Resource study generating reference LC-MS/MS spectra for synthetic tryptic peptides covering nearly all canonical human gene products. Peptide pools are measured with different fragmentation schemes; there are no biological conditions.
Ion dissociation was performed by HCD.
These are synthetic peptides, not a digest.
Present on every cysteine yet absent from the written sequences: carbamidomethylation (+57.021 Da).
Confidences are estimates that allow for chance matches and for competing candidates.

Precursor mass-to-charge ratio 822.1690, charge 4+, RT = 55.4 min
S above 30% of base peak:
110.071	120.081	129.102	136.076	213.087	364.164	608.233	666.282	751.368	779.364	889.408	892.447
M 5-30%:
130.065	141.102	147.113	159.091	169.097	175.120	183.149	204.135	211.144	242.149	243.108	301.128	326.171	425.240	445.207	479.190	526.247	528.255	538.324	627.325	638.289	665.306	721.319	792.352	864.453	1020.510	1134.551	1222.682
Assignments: 147.11 y1+ | 204.14 y2+ | 364.16 y3+ | 479.19 y4+ | 608.23 y5+ | 721.32 y6+ | 792.35 y7+ | 889.41 y8+ | 445.21 y8++ | 864.45 y15++ | 666.28 b4+ | 779.36 b5+ | 892.45 b6+ | 1020.51 b7+ | 1134.55 b8+ | 129.10 y1-H2O+ | 665.31 b10-NH3++ | 638.29 a4+ | 751.37 a5+ | 141.10 internal-PA-CO | 169.10 internal-PA | 213.09 internal-PD | 242.15 internal-LQ | 243.11 internal-QN | 301.13 internal-HY | 326.17 internal-PDI | 425.24 internal-PDIV | 526.25 internal-PAIED | 528.26 internal-HYLN | 538.32 internal-PDIVL | 110.07 Imm-H | 136.08 Imm-Y | 159.09 Imm-W
Possible peptides:
1) RCYWLLQNPDIVLVHYLNVPAIEDCGK, high
Mods: only the fixed ones | Monoisotopic mass: 3284.6475 Da | Error: -0.2 ppm | Matched intensity: 88% | Observed mass: 3284.647 Da